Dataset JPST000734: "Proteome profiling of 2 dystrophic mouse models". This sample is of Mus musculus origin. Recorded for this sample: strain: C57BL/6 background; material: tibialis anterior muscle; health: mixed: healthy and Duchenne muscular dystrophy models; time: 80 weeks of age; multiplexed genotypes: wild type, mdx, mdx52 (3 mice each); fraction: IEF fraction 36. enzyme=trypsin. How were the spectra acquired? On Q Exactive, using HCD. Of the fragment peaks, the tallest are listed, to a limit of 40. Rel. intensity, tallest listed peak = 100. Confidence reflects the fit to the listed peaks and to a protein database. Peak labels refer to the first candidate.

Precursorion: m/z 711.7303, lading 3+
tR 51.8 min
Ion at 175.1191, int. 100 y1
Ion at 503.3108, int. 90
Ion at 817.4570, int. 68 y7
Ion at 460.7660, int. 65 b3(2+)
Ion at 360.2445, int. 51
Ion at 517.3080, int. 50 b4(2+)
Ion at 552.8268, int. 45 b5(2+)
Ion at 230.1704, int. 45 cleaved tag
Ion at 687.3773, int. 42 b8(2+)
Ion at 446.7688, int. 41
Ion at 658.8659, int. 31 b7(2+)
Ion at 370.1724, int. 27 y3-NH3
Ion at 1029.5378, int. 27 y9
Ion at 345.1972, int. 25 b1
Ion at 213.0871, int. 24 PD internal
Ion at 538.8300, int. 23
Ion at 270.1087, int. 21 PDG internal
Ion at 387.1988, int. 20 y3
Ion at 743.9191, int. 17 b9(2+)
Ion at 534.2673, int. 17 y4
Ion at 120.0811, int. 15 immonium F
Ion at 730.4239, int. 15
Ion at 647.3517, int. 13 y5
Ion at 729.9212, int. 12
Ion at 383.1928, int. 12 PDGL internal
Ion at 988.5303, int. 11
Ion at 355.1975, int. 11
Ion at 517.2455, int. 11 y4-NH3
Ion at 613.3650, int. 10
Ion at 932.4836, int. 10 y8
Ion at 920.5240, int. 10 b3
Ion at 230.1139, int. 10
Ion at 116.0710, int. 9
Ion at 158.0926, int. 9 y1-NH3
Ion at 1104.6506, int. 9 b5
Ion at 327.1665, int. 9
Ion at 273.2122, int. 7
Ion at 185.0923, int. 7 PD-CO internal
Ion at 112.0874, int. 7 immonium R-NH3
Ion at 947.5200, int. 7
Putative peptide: [+229.1629]-DK[+229.1629]W[+31.9898]LAPDGLIFPDR (probable, 90%)
Precursor mass error: +0.9 ppm
Bonds covered: 11 of 13
Protein: Protein arginine N-methyltransferase 1 (Prmt1, Q9JIF0)
Protein positions: 182-195
Species: Mus musculus
Stretches of unproven order: K2-W3, P12-D13